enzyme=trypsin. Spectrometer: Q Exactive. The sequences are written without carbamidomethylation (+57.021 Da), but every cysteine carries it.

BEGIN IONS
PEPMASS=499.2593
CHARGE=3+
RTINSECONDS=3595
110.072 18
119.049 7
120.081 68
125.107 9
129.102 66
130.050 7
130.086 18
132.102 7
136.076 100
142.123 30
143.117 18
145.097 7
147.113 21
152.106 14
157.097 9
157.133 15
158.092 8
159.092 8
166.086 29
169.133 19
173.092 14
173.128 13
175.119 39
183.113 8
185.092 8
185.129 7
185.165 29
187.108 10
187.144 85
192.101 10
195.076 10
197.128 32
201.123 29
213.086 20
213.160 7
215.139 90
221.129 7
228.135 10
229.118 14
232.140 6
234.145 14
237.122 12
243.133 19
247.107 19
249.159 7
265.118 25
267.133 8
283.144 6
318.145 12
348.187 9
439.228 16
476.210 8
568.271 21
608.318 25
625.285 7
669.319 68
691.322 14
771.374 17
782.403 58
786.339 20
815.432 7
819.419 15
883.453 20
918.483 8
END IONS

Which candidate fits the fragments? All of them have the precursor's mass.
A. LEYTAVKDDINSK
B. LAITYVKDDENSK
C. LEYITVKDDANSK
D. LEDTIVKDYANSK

(A)
Match counts for b and y ions: 7 for A, 4 for B, 4 for C and 4 for D.

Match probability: 99%
Identified fragments: 136.08 -> immonium Y, 215.14 -> a(2), 129.10 -> y(1)-H2O, 166.09 -> y(3)-NH3++, 147.11 -> y(1), 243.13 -> b(2), 130.09 -> y(1)-NH3, 819.42 -> y(7), 691.32 -> y(6), 234.15 -> y(2), 348.19 -> y(3), 918.48 -> y(8)
Likely interfering peptide: LTITETYR, charge 2, m/z 498.77; its peaks: 175.12 -> y(1), 439.23 -> y(3), 568.27 -> y(4), 669.32 -> y(5), 782.40 -> y(6), 883.45 -> y(7)